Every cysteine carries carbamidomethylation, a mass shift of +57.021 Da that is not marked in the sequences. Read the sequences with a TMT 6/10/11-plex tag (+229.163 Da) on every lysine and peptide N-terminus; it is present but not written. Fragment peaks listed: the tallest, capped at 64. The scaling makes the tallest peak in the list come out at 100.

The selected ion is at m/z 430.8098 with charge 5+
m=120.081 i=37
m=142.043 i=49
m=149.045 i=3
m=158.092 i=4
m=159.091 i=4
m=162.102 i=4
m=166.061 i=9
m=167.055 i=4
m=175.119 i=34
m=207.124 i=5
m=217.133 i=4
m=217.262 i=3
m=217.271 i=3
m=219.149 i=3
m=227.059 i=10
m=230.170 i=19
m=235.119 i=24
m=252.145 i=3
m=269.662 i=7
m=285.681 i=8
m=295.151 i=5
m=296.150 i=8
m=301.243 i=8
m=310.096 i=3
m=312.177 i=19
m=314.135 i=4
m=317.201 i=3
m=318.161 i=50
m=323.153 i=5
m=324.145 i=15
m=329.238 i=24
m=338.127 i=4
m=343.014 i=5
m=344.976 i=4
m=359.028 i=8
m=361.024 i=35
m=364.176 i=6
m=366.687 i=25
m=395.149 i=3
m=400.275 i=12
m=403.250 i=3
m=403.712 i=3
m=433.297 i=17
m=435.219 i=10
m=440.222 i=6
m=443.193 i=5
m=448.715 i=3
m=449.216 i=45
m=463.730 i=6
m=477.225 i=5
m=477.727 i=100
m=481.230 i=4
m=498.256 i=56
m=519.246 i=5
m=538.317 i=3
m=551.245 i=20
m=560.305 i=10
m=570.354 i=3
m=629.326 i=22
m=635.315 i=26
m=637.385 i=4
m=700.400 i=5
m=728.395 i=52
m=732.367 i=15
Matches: {"PCCVHGM[Oxidation]AIFPHWHR": "85%"}
PTMs: oxidation on M7
Chemical formula: C93[13C]4H141N28[15N]O21S3
Calculated monoisotopic mass: 2149.0124 Da
Share of listed intensity explained: 33%
Cleavages seen: 6 of 14
Source protein: Hemocyanin type 2 (A0A7R6MNQ8)
Protein positions: 2946-2960
Precursor neutral mass: 2149.013 Da
Stretches of unproven order: P1-I9
Explained peaks: 120.081 Imm-F, 158.092 y1-NH3, 159.091 Imm-W, 175.119 y1, 230.170 cleaved tag, 295.151 y2-NH3, 312.177 y2, 318.161 y4^2+, 366.687 y5^2+, 440.222 y6^2+, 481.230 y3-NH3, 498.256 y3, 635.315 y4, 732.367 y5

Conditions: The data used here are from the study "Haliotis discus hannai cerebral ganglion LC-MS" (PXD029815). Source species: Haliotis discus hannai. Sample details: run type: fraction series; material: cerebral ganglion; time of day: 00:00 (group D) and 12:00 (group L) mixed in TMT set. Proteins were cut into peptides with trypsin. Instrument: LTQ FT (fragmentation by HCD).